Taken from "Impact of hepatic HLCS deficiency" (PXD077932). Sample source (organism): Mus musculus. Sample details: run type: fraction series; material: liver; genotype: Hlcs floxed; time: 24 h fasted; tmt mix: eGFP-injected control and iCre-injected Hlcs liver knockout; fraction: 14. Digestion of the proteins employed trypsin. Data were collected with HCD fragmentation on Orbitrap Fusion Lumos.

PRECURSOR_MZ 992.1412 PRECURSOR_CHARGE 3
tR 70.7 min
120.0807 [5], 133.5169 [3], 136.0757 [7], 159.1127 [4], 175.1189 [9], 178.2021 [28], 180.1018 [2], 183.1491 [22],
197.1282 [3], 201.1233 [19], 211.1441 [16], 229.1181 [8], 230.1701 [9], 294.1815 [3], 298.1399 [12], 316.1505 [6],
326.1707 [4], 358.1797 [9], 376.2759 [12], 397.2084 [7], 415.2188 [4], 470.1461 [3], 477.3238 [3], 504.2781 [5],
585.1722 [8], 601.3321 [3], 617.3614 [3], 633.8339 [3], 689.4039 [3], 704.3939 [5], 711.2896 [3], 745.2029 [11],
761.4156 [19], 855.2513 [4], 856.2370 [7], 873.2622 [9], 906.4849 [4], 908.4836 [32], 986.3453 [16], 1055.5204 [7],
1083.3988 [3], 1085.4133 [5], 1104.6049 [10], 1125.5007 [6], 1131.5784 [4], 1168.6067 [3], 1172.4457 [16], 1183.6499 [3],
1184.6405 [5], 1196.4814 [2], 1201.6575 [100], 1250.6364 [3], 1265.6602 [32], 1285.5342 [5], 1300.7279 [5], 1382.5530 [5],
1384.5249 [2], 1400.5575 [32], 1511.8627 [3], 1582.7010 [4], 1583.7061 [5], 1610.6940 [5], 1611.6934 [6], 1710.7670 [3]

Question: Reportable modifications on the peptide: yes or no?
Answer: Yes. Modification entry: carbamidomethylation on C7, carbamidomethylation on C11 and oxidation on M18.

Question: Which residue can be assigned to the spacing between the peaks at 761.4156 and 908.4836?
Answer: The interval measures 147.0680 and matches phenylalanine (F), residue mass 147.0684.

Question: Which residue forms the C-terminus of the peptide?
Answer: R, that is, arginine.

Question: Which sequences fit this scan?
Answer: DISVLQC(cam)HGDC(cam)DPLVPLM(ox)FGSLTVER - 0.99

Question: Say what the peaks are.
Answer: 120.0807 is Imm-F | 175.1189 is y1 | 201.1233 is a2 | 229.1181 is b2 | 298.1399 is b3-H2O | 316.1505 is b3 | 326.1707 is int. DPL | 358.1797 is int. PLM(ox) | 397.2084 is b4-H2O | 415.2188 is b4 | 470.1461 is int. C(cam)HGD | 504.2781 is y4 | 617.3614 is y5 | 704.3939 is y6 | 761.4156 is y7 | 908.4836 is y8 | 1055.5204 is y9 | 1104.6049 is y10-CH4SO | 1125.5007 is b10 | 1168.6067 is y10 | 1201.6575 is y11-CH4SO | 1265.6602 is y11 | 1285.5342 is b11 | 1300.7279 is y12-CH4SO | 1382.5530 is b12-H2O | 1400.5575 is b12 | 1582.7010 is a14 | 1583.7061 is a14+i | 1610.6940 is b14 | 1611.6934 is b14+i

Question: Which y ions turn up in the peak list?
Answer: y1, y4, y5, y6, y7, y8, y9, y10 and y11.